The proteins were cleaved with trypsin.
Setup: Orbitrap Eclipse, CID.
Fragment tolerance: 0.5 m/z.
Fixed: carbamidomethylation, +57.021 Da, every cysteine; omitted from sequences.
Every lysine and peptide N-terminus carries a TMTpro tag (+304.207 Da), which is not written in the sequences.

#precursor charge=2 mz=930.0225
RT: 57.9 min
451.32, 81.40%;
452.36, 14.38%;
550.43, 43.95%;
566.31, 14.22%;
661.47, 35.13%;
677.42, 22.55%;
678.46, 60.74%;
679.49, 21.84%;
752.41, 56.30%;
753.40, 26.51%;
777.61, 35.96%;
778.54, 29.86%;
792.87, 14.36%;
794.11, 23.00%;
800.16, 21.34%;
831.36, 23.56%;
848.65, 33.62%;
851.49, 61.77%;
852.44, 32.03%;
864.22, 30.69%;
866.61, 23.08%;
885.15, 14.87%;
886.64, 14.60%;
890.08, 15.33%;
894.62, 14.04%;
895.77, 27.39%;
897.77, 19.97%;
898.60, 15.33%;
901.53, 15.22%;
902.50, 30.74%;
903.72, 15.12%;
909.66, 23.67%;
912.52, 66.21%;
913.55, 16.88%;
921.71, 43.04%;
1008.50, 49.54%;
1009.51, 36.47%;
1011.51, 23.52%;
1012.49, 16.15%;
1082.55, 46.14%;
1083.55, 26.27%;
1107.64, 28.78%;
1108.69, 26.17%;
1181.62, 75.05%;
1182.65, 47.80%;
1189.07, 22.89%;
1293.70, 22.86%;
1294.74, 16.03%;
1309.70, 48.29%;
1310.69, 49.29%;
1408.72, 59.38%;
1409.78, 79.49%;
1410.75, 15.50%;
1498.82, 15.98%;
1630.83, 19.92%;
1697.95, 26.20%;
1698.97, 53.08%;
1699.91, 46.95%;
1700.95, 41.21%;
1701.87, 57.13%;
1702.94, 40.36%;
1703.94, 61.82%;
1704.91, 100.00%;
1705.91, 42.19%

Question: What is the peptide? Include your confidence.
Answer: GGFGEVCAVQVK
P(correct): 99%

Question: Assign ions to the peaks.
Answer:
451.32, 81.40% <y1>;
452.36, 14.38% <y1 iso1>;
550.43, 43.95% <y2>;
566.31, 14.22% <b3>;
661.47, 35.13% <?>;
677.42, 22.55% <?>;
678.46, 60.74% <y3>;
679.49, 21.84% <y3 iso1>;
752.41, 56.30% <b5>;
753.40, 26.51% <b5 iso1>;
777.61, 35.96% <y4>;
778.54, 29.86% <?>;
792.87, 14.36% <?>;
794.11, 23.00% <?>;
800.16, 21.34% <?>;
831.36, 23.56% <?>;
848.65, 33.62% <y5>;
851.49, 61.77% <b6>;
852.44, 32.03% <b6 iso1>;
864.22, 30.69% <?>;
866.61, 23.08% <?>;
885.15, 14.87% <?>;
886.64, 14.60% <?>;
890.08, 15.33% <?>;
894.62, 14.04% <?>;
895.77, 27.39% <?>;
897.77, 19.97% <?>;
898.60, 15.33% <?>;
901.53, 15.22% <?>;
902.50, 30.74% <?>;
903.72, 15.12% <?>;
909.66, 23.67% <?>;
912.52, 66.21% <?>;
913.55, 16.88% <?>;
921.71, 43.04% <?>;
1008.50, 49.54% <y6>;
1009.51, 36.47% <y6 iso1>;
1011.51, 23.52% <b7>;
1012.49, 16.15% <b7 iso1>;
1082.55, 46.14% <b8>;
1083.55, 26.27% <b8 iso1>;
1107.64, 28.78% <y7>;
1108.69, 26.17% <?>;
1181.62, 75.05% <b9>;
1182.65, 47.80% <b9 iso1>;
1189.07, 22.89% <?>;
1293.70, 22.86% <y9>;
1294.74, 16.03% <y9 iso1>;
1309.70, 48.29% <b10>;
1310.69, 49.29% <b10 iso1>;
1408.72, 59.38% <b11>;
1409.78, 79.49% <?>;
1410.75, 15.50% <?>;
1498.82, 15.98% <?>;
1630.83, 19.92% <?>;
1697.95, 26.20% <?>;
1698.97, 53.08% <?>;
1699.91, 46.95% <?>;
1700.95, 41.21% <?>;
1701.87, 57.13% <?>;
1702.94, 40.36% <?>;
1703.94, 61.82% <?>;
1704.91, 100.00% <?>;
1705.91, 42.19% <?>

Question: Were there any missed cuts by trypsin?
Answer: None.